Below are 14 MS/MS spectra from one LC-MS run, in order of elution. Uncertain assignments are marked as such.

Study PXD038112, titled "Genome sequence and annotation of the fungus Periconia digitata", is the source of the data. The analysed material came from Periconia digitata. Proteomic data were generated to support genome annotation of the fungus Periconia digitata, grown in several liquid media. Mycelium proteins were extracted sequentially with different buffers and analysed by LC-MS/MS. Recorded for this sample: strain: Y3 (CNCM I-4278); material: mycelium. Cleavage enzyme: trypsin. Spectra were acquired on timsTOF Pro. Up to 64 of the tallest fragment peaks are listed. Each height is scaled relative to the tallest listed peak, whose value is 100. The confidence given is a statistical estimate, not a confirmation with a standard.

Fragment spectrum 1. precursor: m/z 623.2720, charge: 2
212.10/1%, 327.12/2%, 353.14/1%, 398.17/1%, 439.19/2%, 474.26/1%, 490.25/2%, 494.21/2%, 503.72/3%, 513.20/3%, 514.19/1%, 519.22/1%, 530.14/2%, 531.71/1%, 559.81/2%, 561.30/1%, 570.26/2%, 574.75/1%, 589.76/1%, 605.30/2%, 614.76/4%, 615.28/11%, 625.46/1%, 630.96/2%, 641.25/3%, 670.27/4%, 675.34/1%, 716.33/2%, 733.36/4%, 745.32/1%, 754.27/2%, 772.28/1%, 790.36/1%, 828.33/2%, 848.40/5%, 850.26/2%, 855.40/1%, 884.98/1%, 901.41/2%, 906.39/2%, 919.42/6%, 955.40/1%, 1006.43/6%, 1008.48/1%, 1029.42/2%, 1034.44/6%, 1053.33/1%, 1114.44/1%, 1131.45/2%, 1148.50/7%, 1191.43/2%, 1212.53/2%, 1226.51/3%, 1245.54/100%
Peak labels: no assignments
Candidate: not identified

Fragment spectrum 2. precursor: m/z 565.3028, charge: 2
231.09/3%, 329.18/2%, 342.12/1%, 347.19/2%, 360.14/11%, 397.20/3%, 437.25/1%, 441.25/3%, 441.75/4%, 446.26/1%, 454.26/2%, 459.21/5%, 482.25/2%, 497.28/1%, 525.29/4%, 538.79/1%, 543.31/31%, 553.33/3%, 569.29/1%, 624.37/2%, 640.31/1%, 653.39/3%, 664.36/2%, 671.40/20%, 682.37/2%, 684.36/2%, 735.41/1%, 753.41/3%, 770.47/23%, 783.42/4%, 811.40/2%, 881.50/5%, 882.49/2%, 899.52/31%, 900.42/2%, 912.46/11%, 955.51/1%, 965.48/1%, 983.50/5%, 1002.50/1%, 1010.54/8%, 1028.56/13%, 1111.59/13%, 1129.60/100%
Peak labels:
m/z 347.19: y3 +EAK
m/z 446.26: y4 +V
m/z 543.31: y5 +P
m/z 671.40: y6 +K
m/z 770.47: y7 +V
m/z 899.52: y8 +E
m/z 1028.56: y9 +E
m/z 231.09: b2 +TE
m/z 360.14: b3 +E
m/z 459.21: b4 +V
m/z 684.36: b6 +KP
m/z 783.42: b7 +V
m/z 912.46: b8 +E
m/z 983.50: b9 +A
m/z 329.18: y3-H2O
m/z 525.29: y5-H2O
m/z 653.39: y6-H2O
m/z 881.50: y8-H2O
m/z 882.49: y8-NH3
m/z 441.25: y8-H2O^2
m/z 441.75: y8-NH3^2
m/z 1010.54: y9-H2O
m/z 342.12: b3-H2O
m/z 569.29: b5-H2O
m/z 965.48: b9-H2O
m/z 1129.60: prec
m/z 397.20: int(PVEA)
m/z 454.26: int(EVKP)
Candidate: TEEVKPVEAK
How sure: 90%
Stretches of unproven order: none

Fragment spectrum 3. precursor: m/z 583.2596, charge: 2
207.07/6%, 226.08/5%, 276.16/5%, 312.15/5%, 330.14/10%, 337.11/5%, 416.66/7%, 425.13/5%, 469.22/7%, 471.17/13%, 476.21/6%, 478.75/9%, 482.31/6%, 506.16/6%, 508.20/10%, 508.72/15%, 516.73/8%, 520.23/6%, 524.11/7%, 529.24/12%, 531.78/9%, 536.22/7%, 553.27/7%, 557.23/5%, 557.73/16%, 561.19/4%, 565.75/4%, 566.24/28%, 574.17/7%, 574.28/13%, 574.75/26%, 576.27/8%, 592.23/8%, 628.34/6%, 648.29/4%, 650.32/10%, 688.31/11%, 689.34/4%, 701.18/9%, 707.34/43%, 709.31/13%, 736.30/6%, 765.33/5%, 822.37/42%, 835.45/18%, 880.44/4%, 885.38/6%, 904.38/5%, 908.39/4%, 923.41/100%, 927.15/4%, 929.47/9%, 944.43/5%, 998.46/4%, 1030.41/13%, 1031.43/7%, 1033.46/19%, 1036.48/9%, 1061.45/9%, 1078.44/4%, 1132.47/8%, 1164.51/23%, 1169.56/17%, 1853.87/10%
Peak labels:
m/z 276.16: y2 +TR
m/z 553.27: y4 +NY
m/z 650.32: y5 +P
m/z 707.34: y6 +G
m/z 822.37: y7 +D
m/z 923.41: y8 +T
m/z 689.34: y6-H2O
m/z 1033.46: y9-H2O
m/z 226.08: b2-NH3
m/z 574.75: prec-NH3^2
m/z 476.21: int(PNYT)
Candidate: NQTDGPNYTR
How sure: 98%
Organism: Periconia digitata; Stretches of unproven order: N1-Q2, N7-Y8, T9-R10

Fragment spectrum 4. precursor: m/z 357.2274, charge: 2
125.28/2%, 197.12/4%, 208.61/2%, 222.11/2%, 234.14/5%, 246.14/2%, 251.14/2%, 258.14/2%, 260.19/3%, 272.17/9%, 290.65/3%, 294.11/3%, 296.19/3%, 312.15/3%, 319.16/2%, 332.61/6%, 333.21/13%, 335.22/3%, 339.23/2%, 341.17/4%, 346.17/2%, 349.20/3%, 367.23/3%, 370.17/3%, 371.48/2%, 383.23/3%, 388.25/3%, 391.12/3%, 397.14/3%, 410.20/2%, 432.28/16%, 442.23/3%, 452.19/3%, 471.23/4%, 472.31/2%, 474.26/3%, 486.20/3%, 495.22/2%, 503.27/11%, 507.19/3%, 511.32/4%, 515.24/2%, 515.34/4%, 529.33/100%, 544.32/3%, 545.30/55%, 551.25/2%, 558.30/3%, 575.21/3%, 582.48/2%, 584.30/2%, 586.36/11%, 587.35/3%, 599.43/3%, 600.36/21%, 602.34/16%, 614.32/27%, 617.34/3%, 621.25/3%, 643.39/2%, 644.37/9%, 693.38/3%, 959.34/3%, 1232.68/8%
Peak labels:
m/z 234.14: y2 +SK
m/z 333.21: y3 +V
m/z 432.28: y4 +V
m/z 529.33: y5 +P
m/z 600.36: y6 +A
m/z 511.32: y5-H2O
m/z 296.19: int(PVV)
m/z 367.23: int(APVV)
Candidate: LAPVVSK
How sure: 90%
Organism: Periconia digitata; Stretches of unproven order: S6-K7

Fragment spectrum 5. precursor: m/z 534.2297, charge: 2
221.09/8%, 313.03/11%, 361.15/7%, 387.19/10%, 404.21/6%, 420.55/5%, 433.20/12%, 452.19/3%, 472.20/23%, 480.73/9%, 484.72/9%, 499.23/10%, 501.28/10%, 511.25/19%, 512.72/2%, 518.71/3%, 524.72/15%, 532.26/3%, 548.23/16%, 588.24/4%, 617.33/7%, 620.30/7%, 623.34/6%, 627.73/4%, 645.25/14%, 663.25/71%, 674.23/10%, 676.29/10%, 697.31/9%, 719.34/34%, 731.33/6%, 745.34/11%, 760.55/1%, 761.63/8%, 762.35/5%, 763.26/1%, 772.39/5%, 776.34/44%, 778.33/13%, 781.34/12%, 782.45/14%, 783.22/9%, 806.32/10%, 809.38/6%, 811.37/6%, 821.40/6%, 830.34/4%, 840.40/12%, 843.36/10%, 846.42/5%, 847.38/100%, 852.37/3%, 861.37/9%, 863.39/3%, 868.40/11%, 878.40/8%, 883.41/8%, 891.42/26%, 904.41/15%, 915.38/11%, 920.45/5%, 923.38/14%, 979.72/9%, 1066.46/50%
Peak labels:
m/z 433.20: y4
m/z 548.23: y5 +D
m/z 663.25: y6 +D
m/z 776.34: y7 +L
m/z 847.38: y8 +A
m/z 221.09: b2 +GY
m/z 645.25: y6-H2O
m/z 830.34: y8-NH3
Candidate: GYALDDGDNK
How sure: 95%
Organism: Periconia digitata; Stretches of unproven order: G1-Y2, G7-K10

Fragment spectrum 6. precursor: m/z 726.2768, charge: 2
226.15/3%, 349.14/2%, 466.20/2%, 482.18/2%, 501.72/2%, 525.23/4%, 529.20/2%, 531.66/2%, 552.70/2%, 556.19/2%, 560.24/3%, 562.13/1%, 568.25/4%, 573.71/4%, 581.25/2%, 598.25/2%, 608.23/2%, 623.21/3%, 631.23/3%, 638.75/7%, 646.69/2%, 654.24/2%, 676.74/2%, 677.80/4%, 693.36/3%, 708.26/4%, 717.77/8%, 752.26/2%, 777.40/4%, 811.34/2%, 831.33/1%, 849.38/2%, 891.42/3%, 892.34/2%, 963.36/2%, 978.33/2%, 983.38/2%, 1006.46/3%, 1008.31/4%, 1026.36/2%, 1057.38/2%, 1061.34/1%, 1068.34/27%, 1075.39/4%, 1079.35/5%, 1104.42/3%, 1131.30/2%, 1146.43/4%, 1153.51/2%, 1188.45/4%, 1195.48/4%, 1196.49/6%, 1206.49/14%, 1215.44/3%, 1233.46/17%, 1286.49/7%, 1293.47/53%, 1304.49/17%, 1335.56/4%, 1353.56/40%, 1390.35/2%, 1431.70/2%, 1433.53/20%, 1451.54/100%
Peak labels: no assignments
Candidate: no reliable match

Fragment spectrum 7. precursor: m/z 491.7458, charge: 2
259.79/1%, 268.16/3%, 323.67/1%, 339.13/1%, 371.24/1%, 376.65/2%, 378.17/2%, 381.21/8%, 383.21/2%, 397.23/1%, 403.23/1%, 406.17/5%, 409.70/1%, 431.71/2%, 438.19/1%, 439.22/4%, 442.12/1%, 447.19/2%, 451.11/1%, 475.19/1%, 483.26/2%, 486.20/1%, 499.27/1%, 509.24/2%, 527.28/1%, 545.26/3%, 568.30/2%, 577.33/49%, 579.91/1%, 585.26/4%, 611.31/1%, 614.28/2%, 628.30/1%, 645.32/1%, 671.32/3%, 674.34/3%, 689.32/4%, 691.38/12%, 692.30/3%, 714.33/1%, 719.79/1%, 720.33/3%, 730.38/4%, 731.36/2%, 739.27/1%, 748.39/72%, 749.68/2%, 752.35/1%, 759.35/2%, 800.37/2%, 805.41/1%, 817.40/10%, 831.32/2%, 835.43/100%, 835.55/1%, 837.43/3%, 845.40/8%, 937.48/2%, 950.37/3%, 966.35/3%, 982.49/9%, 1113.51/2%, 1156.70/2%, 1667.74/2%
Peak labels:
m/z 381.21: y3 +AYK
m/z 577.33: y5 +PV
m/z 691.38: y6 +N
m/z 748.39: y7 +G
m/z 835.43: y8 +S
m/z 406.17: b4
m/z 674.34: y6-NH3
m/z 731.36: y7-NH3
m/z 409.70: y8-NH3^2
m/z 486.20: b5-NH3
m/z 585.26: b6-NH3
m/z 378.17: a4
m/z 982.49: prec
m/z 268.16: int(PVA)
Candidate: FSGNPVAYK
How sure: 95%
Organism: Periconia digitata; Stretches of unproven order: P5-V6, A7-K9

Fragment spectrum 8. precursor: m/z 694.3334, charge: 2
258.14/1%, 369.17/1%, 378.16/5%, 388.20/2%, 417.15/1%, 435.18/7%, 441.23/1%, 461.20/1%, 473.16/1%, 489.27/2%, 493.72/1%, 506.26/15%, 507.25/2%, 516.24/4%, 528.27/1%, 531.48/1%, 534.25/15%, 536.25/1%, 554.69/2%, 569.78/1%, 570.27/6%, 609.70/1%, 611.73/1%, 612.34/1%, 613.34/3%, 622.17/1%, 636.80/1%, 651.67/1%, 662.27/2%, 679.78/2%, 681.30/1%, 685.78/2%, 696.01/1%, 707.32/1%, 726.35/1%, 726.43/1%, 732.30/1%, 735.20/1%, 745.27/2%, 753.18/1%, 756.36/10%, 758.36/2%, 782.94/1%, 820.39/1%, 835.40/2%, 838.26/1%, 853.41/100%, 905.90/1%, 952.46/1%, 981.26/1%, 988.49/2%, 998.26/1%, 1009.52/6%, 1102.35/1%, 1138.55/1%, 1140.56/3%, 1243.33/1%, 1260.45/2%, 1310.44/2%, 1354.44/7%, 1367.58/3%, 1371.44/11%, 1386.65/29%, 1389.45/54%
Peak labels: no assignments
Candidate: no peptide assigned

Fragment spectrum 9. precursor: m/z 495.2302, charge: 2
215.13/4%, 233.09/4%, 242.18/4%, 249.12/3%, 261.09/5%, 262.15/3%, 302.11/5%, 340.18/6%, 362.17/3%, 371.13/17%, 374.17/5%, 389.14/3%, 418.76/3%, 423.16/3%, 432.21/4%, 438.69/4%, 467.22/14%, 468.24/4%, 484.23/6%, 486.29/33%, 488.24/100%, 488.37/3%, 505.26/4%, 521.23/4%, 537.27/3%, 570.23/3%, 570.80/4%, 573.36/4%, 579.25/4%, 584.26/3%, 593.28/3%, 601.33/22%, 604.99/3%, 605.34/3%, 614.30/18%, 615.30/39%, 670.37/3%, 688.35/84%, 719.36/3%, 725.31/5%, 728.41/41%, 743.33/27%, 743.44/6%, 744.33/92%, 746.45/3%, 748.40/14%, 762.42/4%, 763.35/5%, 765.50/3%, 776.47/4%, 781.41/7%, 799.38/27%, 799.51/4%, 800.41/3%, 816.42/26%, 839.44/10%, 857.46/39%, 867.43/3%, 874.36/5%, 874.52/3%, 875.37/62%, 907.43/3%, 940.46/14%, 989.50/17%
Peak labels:
m/z 262.15: y2 +SR
m/z 488.24: y4 +PE
m/z 601.33: y5 +L
m/z 688.35: y6 +S
m/z 816.42: y7 +Q
m/z 302.11: b2 +[Acetyl]-MQ
m/z 389.14: b3 +S
m/z 374.17: y3-NH3
m/z 799.38: y7-NH3
m/z 371.13: b3-H2O
m/z 484.23: b4-H2O
m/z 340.18: int(LPE)
Candidate: [Acetyl]-MQSLPESR
How sure: 70%

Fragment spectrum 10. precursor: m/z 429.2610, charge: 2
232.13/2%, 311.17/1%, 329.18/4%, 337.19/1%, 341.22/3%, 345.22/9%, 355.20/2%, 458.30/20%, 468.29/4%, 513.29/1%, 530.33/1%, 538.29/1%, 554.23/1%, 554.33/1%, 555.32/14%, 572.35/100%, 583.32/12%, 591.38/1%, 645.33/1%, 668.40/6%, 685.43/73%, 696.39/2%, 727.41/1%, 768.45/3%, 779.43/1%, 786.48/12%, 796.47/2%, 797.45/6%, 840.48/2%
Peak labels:
m/z 345.22: y3 +LGR
m/z 458.30: y4 +L
m/z 572.35: y5 +N
m/z 685.43: y6 +I
m/z 786.48: y7 +T
m/z 513.29: b5
m/z 555.32: y5-NH3
m/z 668.40: y6-NH3
m/z 341.22: int(INL)
Candidate: ATINLLGR
How sure: 98%
Organism: Periconia digitata; Stretches of unproven order: L6-R8

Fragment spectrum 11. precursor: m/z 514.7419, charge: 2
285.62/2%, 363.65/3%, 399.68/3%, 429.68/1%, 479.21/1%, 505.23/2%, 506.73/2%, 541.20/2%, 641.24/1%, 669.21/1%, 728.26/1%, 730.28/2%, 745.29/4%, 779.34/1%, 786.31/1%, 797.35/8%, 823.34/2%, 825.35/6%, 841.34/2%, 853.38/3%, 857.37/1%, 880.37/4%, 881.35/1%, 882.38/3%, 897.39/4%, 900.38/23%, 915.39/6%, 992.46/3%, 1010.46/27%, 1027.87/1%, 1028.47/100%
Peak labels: no assignments
Candidate: no peptide assigned

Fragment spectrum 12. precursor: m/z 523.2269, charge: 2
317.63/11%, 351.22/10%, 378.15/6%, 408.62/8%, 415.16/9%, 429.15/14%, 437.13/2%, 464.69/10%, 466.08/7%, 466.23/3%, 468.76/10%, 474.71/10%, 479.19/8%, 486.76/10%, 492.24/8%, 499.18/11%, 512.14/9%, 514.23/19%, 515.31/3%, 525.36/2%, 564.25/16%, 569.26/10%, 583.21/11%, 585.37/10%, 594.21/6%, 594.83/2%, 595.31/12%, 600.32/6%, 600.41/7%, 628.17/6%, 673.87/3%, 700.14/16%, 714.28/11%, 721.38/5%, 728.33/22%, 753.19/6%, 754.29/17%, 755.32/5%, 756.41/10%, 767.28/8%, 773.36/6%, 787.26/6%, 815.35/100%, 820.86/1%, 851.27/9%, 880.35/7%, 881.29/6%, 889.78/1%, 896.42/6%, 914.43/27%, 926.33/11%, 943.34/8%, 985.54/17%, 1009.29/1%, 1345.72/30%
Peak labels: no assignments
Candidate: unidentified

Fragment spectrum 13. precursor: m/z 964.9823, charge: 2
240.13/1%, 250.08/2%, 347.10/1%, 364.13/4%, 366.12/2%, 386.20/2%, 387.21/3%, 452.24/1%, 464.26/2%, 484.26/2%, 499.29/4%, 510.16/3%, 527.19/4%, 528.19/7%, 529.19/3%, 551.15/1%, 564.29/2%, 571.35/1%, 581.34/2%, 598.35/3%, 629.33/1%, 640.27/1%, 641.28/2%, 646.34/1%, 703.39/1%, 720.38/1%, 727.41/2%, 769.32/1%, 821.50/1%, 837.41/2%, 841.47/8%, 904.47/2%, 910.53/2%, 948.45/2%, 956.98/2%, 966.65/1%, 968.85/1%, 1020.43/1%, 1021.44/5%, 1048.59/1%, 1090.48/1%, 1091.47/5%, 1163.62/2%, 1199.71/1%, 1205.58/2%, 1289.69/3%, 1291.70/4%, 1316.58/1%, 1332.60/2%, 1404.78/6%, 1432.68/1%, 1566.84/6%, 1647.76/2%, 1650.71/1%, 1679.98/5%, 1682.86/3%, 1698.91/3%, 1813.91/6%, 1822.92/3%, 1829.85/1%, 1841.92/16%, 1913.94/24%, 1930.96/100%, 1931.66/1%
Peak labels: no assignments
Candidate: no peptide assigned

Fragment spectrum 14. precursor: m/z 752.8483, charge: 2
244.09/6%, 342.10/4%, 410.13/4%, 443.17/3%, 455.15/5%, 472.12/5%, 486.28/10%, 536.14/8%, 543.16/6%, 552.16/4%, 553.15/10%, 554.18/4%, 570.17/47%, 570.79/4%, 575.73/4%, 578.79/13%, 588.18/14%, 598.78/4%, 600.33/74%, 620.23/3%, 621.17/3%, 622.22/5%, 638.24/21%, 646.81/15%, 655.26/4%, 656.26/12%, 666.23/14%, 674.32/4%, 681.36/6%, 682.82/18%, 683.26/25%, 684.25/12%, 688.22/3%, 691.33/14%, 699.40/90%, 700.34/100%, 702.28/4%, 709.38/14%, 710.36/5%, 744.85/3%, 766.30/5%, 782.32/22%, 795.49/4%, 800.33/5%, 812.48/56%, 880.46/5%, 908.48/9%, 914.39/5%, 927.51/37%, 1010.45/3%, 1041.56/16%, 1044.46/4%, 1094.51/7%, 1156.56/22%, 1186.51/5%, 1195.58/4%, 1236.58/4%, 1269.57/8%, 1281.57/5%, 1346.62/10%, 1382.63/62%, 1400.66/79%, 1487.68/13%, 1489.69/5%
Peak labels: no assignments
Candidate: no reliable match